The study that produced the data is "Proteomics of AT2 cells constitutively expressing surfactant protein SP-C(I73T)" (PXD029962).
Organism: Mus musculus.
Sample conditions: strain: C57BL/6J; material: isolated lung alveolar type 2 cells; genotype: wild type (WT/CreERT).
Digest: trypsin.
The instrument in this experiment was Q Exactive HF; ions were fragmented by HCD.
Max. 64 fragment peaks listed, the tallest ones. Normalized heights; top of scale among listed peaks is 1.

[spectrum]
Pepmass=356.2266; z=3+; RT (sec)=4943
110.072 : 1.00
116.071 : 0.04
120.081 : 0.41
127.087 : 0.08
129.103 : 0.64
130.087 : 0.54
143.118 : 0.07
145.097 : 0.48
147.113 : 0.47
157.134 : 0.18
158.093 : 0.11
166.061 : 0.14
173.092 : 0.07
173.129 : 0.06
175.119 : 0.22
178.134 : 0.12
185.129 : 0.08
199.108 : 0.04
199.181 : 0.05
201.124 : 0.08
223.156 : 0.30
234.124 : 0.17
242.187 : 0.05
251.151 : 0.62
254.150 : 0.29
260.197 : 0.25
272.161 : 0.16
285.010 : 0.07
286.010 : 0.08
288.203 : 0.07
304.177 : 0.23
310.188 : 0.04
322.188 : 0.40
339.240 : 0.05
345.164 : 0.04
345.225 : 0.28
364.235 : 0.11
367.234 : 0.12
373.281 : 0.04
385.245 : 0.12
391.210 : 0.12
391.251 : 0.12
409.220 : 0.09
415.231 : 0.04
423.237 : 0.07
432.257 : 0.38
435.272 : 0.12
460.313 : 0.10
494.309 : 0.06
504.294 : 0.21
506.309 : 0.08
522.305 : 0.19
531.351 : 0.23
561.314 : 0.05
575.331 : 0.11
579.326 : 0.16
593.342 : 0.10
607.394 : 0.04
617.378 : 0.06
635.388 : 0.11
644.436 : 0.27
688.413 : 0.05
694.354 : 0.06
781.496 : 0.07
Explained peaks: [(110.072, "imm H"), (129.103, "y1-H2O+"), (130.087, "y1-NH3+"), (145.097, "a2+"), (147.113, "y1+"), (173.092, "b2+"), (242.187, "y2-H2O+"), (254.150, "int LAS-H2O"), (260.197, "y2+"), (272.161, "int LAS"), (322.188, "int ALH"), (364.235, "int LHL"), (373.281, "y3+"), (385.245, "int LASL"), (391.251, "y7++"), (409.220, "int HLAS"), (423.237, "b4+"), (435.272, "int ALHL"), (460.313, "y4+"), (531.351, "y5+"), (644.436, "y6+"), (781.496, "y7+")]
Candidate: TALHLASLIK
Probability correct: 0.99
Alternative assignments: nothing close
Molecular formula: C49H87N13O13; Calculated monoisotopic mass: 1065.6546 Da; Mass error: +3.1 ppm; Matched intensity: 51%; Cleavages seen: 8 of 9; From protein: Aldehyde dehydrogenase 1A1 (Aldh1a1, P24549); Observed mass: 1065.658 Da; Peptide ends: one end was not made by the enzyme; Residues the ladder does not order: T1-A2